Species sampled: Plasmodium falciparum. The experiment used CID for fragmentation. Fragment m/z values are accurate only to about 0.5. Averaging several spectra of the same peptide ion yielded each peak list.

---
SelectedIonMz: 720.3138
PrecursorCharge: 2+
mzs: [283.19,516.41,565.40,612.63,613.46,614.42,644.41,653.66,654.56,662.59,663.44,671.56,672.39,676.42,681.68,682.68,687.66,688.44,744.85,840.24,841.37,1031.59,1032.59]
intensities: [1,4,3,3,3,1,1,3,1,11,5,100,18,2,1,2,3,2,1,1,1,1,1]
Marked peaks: 614.42 = y5-H3PO4; 1031.59 = y9-H3PO4; 516.41 = y9-H3PO4²⁺; 671.56 = p-H3PO4²⁺
Proposed sequence: YFSNSEES(+79.97)IKR
Confidence: likely